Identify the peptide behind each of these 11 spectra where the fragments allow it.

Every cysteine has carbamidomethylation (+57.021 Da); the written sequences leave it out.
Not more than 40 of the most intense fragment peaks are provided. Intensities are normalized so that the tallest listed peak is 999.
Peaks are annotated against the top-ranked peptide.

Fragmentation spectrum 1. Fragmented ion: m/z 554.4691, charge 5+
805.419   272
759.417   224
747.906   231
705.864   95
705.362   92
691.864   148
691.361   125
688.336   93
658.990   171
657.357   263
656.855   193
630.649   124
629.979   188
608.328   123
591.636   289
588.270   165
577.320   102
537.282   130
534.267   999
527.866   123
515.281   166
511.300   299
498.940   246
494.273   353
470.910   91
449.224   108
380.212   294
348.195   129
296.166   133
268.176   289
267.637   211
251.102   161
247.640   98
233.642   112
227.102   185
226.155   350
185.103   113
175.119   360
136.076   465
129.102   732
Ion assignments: nothing assigned
Best candidate: unassigned
Measured neutral mass: 2767.309 Da

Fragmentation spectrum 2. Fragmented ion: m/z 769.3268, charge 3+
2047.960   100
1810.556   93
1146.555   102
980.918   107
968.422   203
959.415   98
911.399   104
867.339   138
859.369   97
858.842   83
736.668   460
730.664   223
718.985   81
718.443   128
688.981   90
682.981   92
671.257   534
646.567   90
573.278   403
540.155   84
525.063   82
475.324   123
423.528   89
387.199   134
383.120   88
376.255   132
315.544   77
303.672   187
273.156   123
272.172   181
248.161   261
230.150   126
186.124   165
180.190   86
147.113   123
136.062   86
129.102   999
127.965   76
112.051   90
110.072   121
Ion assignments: nothing assigned
Best candidate: no confident match
Measured neutral mass: 2304.959 Da

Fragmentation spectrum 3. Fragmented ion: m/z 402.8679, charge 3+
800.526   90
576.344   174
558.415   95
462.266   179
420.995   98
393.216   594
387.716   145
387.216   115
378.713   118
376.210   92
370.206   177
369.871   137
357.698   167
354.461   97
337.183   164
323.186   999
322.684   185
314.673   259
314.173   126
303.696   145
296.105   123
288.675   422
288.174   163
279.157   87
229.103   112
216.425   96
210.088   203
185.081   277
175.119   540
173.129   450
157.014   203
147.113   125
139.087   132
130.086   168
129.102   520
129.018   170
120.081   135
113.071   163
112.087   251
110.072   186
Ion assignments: nothing assigned
Best candidate: none found
Measured neutral mass: 1205.582 Da

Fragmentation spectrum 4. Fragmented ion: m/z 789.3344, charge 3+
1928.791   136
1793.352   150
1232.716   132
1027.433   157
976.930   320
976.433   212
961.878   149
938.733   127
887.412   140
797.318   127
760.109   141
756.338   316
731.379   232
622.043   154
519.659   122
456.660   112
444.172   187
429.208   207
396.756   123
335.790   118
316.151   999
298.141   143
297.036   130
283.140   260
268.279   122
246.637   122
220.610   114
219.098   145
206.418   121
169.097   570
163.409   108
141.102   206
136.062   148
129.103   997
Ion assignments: nothing assigned
Best candidate: unknown
Measured neutral mass: 2364.981 Da

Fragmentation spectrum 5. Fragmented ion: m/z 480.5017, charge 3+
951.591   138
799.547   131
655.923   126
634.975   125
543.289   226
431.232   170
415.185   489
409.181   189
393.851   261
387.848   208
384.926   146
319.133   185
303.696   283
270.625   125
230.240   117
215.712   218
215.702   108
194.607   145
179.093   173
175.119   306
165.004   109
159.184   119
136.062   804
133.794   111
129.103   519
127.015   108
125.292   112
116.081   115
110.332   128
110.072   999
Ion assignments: nothing assigned
Best candidate: no confident match
Measured neutral mass: 1438.483 Da

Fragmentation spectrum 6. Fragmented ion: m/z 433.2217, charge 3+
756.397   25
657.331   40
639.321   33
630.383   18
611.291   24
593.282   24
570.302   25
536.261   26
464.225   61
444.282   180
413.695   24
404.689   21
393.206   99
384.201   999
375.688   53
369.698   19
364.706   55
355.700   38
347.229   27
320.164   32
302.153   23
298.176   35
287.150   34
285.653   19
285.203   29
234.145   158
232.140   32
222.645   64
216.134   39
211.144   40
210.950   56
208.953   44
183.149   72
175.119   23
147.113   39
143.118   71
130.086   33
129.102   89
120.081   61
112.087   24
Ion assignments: 147.113 y1 +K | 234.145 y2 +S | 347.229 y3 +I | 444.282 y4 +P | 222.645 y4^2 | 630.383 y6 +SV | 285.203 b2 +RK | 129.102 y1-H2O | 130.086 y1-NH3 | 216.134 y2-H2O | 570.302 b5-H3PO4 | 285.653 b5-H3PO4^2 | 657.331 b6-H3PO4 | 756.397 b7-H3PO4 | 298.176 internal-PIS | 112.087 immonium R-NH3
Best candidate: RKS(ph)TDSVPISK
Assignment confidence: 60%
Alternative assignments: RKST(ph)DSVPISK 35%
Taxon: Homo sapiens; Measured neutral mass: 1296.643 Da

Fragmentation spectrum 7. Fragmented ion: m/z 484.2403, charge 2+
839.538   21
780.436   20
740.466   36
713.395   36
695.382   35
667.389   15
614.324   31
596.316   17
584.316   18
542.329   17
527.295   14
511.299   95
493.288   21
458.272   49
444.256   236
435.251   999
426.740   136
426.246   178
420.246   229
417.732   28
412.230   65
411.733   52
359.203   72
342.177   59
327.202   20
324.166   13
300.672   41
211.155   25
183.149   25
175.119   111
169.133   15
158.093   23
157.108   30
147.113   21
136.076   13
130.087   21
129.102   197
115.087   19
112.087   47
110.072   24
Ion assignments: 175.119 y1 +R | 359.203 y3 +PS | 458.272 y4 +V | 157.108 y1-H2O | 158.093 y1-NH3 | 342.177 y3-NH3 | 527.295 y5-H3PO4 | 614.324 y6-H3PO4 | 713.395 y7-H3PO4 | 412.230 b4-H3PO4 | 511.299 b5-H3PO4 | 695.382 b7-H3PO4 | 435.251 p-H3PO4^2 | 112.087 immonium R-NH3
Best candidate: RVSS(ph)VPSR
Assignment confidence: 90%
Alternative assignments: RVS(ph)SVPSR 10%
Mods: phosphorylation on S4; Formula: C36H67N14O15P; Calculated monoisotopic mass: 966.4648 Da; Taxon: Homo sapiens; Measured neutral mass: 966.466 Da

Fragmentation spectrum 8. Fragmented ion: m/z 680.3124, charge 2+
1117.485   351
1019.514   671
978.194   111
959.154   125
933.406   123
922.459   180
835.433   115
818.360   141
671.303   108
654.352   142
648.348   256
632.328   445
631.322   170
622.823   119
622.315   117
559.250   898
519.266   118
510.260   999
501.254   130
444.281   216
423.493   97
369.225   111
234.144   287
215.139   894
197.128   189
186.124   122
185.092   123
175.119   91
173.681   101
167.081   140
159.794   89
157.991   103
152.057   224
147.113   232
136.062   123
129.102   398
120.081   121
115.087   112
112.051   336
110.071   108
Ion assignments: nothing assigned
Best candidate: unknown
Measured neutral mass: 1358.610 Da

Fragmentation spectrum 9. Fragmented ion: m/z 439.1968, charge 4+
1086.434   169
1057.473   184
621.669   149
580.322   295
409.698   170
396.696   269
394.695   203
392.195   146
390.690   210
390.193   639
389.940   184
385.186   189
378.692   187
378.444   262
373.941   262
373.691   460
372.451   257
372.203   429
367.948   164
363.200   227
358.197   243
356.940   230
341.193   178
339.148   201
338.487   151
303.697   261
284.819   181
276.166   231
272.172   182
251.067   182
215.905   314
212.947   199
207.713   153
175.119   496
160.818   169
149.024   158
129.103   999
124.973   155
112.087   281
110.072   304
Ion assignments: nothing assigned
Best candidate: no peptide assigned
Measured neutral mass: 1752.758 Da

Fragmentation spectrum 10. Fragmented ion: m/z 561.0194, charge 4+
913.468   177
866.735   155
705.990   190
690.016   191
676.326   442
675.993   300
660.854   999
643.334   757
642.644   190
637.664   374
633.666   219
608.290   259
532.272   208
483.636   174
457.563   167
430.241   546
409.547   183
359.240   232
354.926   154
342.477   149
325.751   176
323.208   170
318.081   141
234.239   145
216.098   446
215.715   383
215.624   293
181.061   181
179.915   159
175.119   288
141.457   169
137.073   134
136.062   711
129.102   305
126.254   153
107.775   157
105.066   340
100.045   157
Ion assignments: nothing assigned
Best candidate: unknown
Measured neutral mass: 2240.048 Da

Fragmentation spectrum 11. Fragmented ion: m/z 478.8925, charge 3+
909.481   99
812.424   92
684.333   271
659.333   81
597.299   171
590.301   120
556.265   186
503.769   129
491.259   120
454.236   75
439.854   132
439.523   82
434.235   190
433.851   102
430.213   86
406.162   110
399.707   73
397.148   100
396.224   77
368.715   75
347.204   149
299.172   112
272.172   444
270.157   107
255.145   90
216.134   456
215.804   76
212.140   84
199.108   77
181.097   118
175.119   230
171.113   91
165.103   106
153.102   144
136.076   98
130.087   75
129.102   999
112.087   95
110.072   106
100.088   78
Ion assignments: nothing assigned
Best candidate: unassigned
Measured neutral mass: 1433.656 Da

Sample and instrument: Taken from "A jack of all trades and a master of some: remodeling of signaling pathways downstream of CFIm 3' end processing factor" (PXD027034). The biological material was derived from Homo sapiens. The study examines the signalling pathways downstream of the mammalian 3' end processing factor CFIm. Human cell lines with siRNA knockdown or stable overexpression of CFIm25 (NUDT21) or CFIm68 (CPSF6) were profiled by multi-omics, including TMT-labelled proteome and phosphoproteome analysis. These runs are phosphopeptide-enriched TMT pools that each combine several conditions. Mass spectrometer used: Q Exactive HF.